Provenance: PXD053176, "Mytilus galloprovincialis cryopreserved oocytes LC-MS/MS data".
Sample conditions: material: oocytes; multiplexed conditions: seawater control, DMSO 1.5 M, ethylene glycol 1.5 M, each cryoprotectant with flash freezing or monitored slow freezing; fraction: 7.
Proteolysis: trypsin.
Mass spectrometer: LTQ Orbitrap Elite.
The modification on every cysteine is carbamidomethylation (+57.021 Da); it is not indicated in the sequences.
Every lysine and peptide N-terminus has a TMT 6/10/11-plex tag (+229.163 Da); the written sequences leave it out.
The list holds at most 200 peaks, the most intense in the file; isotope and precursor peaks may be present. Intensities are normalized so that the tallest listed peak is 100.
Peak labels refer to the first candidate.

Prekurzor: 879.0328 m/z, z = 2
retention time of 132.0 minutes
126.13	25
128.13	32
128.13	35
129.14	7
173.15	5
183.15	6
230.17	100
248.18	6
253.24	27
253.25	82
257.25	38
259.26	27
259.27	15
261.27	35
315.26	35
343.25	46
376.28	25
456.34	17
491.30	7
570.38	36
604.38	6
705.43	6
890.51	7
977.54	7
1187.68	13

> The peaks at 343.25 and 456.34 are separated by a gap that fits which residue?
The distance between the peaks is 113.09, which fits the residue mass of leucine or isoleucine (L/I), 113.08.

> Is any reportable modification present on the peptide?
No reportable modification.

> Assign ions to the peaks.
376.28: y(1)+ | 491.30: y(2)+ | 604.38: y(3)+ | 705.43: y(4)+ | 890.51: y(6)+ | 977.54: y(7)+ | 1187.68: y(9)+ | 343.25: b(1)+ | 456.34: b(2)+ | 570.38: b(3)+ | 315.26: a(1)+ | 230.17: cleaved tag | 126.13: reporter ion | 128.13: reporter ion | 128.13: reporter ion | 129.14: reporter ion

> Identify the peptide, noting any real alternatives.
IINPISGQTLDK 99%

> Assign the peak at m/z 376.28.
The ion y(1)+ gives the peak at m/z 376.28; it corresponds to the last residue (K), charge 1+.

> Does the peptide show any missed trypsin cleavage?
The peptide contains none.

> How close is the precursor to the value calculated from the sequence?
m/z (calc) = 879.0323; error = +0.6 ppm.